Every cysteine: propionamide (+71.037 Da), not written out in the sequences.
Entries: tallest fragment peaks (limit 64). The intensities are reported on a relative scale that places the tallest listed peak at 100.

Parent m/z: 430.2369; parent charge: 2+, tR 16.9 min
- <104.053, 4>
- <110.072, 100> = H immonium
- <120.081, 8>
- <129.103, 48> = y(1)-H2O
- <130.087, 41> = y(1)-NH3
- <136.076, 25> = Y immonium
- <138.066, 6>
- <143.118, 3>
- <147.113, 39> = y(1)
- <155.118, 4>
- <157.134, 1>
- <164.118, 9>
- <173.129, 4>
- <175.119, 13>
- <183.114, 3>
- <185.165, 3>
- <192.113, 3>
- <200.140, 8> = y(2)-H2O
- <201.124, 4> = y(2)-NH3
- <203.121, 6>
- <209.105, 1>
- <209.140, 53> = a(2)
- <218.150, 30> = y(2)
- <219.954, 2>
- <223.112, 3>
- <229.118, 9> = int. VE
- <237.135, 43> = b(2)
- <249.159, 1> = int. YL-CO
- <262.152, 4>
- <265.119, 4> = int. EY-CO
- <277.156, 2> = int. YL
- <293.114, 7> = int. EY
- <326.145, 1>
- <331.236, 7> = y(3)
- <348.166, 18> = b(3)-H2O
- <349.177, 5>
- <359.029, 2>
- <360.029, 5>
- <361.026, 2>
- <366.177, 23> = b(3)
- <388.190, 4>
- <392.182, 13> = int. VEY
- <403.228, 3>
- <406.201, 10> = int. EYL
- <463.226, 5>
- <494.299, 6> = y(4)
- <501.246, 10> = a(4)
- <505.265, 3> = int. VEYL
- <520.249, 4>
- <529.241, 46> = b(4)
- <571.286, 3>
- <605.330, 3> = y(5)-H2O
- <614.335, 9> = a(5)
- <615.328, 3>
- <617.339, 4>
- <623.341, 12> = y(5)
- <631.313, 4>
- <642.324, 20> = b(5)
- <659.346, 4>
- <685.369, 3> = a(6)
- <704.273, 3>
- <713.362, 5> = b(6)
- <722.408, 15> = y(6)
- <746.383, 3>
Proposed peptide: HVEYLAK, 99%
PTMs: none
Elemental formula: C40H62N10O11
Monoisotopic mass: 858.4600 Da
Precursor error: -0.8 ppm
Share of listed intensity explained: 82%
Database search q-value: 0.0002
Neutral mass: 858.459 Da
Stretches of unproven order: none

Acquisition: The enzyme used for digestion was trypsin. The spectra were recorded on Q Exactive.